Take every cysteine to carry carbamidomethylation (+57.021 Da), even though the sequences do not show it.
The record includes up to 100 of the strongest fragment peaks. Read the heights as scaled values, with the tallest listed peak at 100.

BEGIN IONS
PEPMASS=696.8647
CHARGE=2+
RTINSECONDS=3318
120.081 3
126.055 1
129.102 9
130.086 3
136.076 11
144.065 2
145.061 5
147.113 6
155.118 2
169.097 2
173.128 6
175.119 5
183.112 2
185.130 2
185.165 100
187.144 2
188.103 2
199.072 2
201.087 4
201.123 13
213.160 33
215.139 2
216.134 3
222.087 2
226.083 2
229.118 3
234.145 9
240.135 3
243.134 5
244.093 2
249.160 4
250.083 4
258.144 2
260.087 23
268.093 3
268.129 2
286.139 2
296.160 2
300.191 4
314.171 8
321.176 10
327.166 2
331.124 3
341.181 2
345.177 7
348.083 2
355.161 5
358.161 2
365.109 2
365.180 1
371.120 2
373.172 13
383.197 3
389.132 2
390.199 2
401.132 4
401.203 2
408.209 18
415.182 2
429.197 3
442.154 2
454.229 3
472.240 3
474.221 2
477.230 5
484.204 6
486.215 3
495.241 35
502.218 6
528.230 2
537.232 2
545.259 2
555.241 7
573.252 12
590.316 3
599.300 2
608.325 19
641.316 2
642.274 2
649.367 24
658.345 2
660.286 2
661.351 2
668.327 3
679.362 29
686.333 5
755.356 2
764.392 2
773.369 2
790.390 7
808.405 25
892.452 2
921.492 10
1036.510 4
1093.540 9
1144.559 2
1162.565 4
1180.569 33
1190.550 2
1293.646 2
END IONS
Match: VLSGDIEALSSSSK
ID confidence: firm
Elemental formula: C58H101N15O24 | Calculated monoisotopic mass: 1391.7144 Da | Mass error: +0.3 ppm | Share of listed intensity explained: 73% | Bonds covered: 13 of 13 | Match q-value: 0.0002 | From protein: Methyl-accepting chemotaxis protein (TDE_0619, Q73Q25) | Position in protein: 560-573 | Protein's organism: Treponema denticola | Measured neutral mass: 1391.715 Da
Peak annotations: [(147.11, "y1"), (234.15, "y2"), (321.18, "y3"), (408.21, "y4"), (495.24, "y5"), (608.33, "y6"), (679.36, "y7"), (808.41, "y8"), (921.49, "y9"), (1036.51, "y10"), (1093.54, "y11"), (1180.57, "y12"), (1293.65, "y13"), (213.16, "b2"), (300.19, "b3"), (472.24, "b5"), (129.10, "y1-H2O"), (130.09, "y1-NH3"), (216.13, "y2-H2O"), (390.20, "y4-H2O"), (477.23, "y5-H2O"), (590.32, "y6-H2O"), (661.35, "y7-H2O"), (790.39, "y8-H2O"), (1162.57, "y12-H2O"), (454.23, "b5-H2O"), (185.17, "a2"), (145.06, "internal SG"), (173.13, "internal LS-CO"), (183.11, "internal LS-H2O"), (185.13, "internal AL"), (201.09, "internal EA"), (201.12, "internal LS"), (215.14, "internal IE-CO"), (229.12, "internal DI"), (240.14, "internal LSG-H2O"), (243.13, "internal IE"), (258.14, "internal LSG"), (260.09, "internal SGD"), (286.14, "internal GDI"), (296.16, "internal IEA-H2O"), (314.17, "internal IEA"), (358.16, "internal DIE"), (373.17, "internal LSGD"), (401.20, "internal EALS"), (415.18, "internal GDIE"), (429.20, "internal DIEA")]

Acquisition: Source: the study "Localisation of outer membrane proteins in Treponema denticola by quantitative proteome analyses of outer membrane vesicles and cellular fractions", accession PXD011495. The material is from Treponema denticola ATCC 35405. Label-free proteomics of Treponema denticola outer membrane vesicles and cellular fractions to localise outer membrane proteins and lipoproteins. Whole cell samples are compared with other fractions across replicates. Sample details: strain: ATCC 35405. Proteolysis was carried out with trypsin. MS instrument: Q Exactive.